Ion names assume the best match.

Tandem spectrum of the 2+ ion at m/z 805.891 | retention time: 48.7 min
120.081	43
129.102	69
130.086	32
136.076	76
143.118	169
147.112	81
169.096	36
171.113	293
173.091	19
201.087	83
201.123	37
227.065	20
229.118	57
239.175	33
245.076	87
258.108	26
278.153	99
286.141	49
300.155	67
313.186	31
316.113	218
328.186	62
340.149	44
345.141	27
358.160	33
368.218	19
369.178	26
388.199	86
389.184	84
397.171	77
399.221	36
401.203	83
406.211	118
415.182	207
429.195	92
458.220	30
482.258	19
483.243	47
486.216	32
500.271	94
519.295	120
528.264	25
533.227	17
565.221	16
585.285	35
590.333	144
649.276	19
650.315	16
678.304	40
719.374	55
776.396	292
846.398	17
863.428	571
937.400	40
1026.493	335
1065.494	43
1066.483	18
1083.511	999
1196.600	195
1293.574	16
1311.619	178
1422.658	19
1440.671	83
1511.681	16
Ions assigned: {"y1-H2O": 129.10, "y1-NH3": 130.09, "immonium Y": 136.08, "a2": 143.12, "y1": 147.11, "b2": 171.11, "int(AE-CO)": 173.09, "int(AE)": 201.09, "int(DL-CO)": 201.12, "int(ED-H2O)": 227.07, "int(DL)": 229.12, "int(ED)": 245.08, "int(GEA)": 258.11, "y2": 278.15, "int(DLG)": 286.14, "b3": 300.16, "int(ALQ)": 313.19, "int(AED)": 316.11, "int(EDL-H2O)": 340.15, "int(SGEA)": 345.14, "int(EDL)": 358.16, "y3-H2O": 388.20, "y3-NH3": 389.18, "b4-H2O": 397.17, "y3": 406.21, "b4": 415.18, "int(AEDL)": 429.20, "a5": 500.27, "y4": 519.30, "b5": 528.26, "b6": 585.29, "y5": 590.33, "y6": 719.37, "y7": 776.40, "y8-NH3": 846.40, "y8": 863.43, "y9": 1026.49, "y10-H2O": 1065.49, "y10-NH3": 1066.48, "y10": 1083.51, "y11": 1196.60, "y12": 1311.62, "y13-H2O": 1422.66, "y13": 1440.67}
Top hit: VAEDLGYSGEALQMK, high
PTMs: none
Formula: C69H111N17O25S
Matched intensity: 89%
Backbone bonds with an ion: 13 of 14
Protein: Glucose-methanol-choline oxidoreductase N-terminal domain-containing protein (SMACR_06860, A0A8S8Z9Q7)
Location: 636-650
Organism: Sordaria macrospora
Measured neutral mass: 1609.767 Da
Cleavage: one end was not made by the enzyme

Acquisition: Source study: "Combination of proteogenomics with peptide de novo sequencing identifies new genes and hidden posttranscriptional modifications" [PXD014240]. The sample derives from Sordaria macrospora. Sample conditions: strain: R19027 (wild type); genotype: wild type; genome: PRJNA391581; material: mycelium; time: 7 days; medium: BMM liquid medium; method: trypsin digestion, pH 8. Digested with trypsin.